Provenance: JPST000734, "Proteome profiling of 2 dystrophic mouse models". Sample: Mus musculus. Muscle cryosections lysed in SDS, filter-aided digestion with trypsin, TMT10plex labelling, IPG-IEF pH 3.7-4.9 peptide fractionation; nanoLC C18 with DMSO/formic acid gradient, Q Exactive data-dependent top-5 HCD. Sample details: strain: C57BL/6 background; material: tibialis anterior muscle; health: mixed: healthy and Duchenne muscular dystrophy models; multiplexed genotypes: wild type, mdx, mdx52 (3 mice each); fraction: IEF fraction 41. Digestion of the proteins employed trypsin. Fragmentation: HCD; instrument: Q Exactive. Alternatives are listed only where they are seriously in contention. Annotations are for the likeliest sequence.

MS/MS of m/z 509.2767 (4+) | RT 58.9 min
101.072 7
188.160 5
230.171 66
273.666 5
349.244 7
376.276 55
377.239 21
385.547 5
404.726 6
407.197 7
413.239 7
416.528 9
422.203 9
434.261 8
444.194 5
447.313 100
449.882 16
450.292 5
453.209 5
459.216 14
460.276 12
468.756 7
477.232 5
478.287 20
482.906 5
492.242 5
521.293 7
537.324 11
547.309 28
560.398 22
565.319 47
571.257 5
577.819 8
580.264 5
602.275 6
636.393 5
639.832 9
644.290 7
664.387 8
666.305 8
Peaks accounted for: 376.276 is y1; 447.313 is y2; 560.398 is y3; 577.819 is y8²⁺; 377.239 is b1; 478.287 is b2; 565.319 is b3; 664.387 is b4; 468.756 is y6-H2O²⁺; 460.276 is b2-H2O; 547.309 is b3-H2O; 349.244 is a1; 450.292 is a2; 537.324 is a3; 636.393 is a4; 101.072 is Imm-Q; 230.171 is intact tag
Assignment: [+229.1629]-FTSVTDSLEQVLAK[+229.1629] + a calcium ion in place of two protons (+37.947 Da) (site open) (90%)
Protein match: Nebulin (Neb, A0A571BF58)